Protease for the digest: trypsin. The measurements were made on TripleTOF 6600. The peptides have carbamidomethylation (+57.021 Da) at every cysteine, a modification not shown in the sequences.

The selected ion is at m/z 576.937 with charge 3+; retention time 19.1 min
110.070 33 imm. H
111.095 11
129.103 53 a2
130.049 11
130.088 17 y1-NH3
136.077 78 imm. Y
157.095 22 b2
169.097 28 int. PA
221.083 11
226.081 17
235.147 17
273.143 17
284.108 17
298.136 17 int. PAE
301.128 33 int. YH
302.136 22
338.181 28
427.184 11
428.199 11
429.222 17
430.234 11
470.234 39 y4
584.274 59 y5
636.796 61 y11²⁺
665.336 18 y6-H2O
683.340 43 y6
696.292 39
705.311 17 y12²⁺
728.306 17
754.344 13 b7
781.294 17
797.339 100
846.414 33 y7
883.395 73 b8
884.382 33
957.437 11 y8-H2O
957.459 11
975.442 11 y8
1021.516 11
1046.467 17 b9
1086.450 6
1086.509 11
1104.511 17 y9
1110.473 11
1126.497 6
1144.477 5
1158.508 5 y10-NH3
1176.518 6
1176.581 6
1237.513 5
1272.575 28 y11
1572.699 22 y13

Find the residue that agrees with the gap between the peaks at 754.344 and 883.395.
The residue mass of glutamate (E) is 129.043, which matches the gap of 129.051.

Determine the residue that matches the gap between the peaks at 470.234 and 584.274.
Gap of 114.040 observed, consistent with residue mass 114.043 for asparagine (N).

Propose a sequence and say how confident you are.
{"GVYHPAEEYVNHADK": 0.99}